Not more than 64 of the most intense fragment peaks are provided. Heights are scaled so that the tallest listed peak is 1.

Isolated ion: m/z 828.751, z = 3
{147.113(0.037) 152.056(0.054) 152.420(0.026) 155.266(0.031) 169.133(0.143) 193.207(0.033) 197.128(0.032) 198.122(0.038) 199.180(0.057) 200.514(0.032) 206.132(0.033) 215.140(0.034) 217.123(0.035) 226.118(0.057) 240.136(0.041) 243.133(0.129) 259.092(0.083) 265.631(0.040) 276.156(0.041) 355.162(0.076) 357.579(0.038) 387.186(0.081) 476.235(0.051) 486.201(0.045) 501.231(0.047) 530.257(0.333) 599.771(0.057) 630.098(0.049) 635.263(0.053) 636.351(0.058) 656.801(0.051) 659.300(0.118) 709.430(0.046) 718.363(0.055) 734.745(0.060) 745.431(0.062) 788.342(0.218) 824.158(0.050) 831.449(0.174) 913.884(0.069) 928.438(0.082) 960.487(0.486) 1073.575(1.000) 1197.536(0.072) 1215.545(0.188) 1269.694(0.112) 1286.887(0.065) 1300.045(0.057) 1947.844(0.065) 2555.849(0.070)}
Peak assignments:
- y1, 147.113
- y2, 276.156
- y4, 476.235
- y6, 718.363
- y7, 831.449
- y8, 960.487
- y9, 1073.575
- y11, 1269.694
- b11, 1215.545
- b12^2, 656.801
- y3-H2O, 387.186
- b11-H2O, 1197.536
- b11-NH3^2, 599.771
- PV-CO internal, 169.133
- PV internal, 197.128
- LT internal, 215.140
- LE internal, 243.133
- EE internal, 259.092
Putative peptide: EDDQKPLTSSNPVLELELAEEK
Confidence: 90%
Formula: C106H174N26O42 | Source protein: Pre-mRNA-splicing factor 18 (Prpf18, Q8BM39) | Position in protein: 53-74 | Order not shown by the fragments: E1-N11, E17-L18, A19-E20

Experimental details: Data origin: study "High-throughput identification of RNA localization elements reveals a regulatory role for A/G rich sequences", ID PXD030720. The sample was sourced from Mus musculus. Sample details: material: RNA pull-down eluate from differentiated neuronal cell lysate; extract: desthiobiotinylated RNA affinity purification. Protein digestion was performed with trypsin. What were the spectra measured on? Q Exactive HF. Charge deconvolution was applied to those fragments whose charge was readable.